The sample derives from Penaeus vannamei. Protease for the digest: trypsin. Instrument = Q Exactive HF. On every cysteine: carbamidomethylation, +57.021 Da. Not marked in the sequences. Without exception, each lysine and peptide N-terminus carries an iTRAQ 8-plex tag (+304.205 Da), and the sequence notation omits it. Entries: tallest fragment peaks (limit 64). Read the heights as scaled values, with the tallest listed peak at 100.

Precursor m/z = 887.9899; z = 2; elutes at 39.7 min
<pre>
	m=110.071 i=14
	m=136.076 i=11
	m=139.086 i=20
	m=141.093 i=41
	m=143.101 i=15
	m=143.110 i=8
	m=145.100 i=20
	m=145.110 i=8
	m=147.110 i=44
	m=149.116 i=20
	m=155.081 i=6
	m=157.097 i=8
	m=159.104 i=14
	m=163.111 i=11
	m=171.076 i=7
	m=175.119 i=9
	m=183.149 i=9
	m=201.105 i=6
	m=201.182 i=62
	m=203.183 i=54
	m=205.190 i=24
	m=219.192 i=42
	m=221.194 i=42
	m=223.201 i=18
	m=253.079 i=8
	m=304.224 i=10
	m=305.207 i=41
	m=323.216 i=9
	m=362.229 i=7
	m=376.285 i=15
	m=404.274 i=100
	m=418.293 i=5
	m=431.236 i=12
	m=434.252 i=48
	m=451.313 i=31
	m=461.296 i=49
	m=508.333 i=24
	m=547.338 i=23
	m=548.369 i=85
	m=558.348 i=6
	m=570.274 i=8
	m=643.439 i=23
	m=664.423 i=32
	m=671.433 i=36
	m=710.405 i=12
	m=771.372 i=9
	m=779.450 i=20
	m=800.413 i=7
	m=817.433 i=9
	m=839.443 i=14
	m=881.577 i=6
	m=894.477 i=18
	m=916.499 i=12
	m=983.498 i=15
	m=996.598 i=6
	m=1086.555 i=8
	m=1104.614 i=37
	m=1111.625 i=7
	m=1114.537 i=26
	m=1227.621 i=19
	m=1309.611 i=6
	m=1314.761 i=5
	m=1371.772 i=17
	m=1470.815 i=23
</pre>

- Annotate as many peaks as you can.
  {"548.369": "y2", "434.252": "b1", "451.313": "y1", "1114.537": "b7", "643.439": "y3-H2O", "547.338": "b2", "1227.621": "b8", "983.498": "b6", "839.443": "b4", "710.405": "b3", "136.076": "imm. Y"}

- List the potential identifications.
  ELYESGMIPK
Conf.: 99%

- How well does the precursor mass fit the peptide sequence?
  The m/z should be 887.9971 in theory, so the error is -8.1 ppm.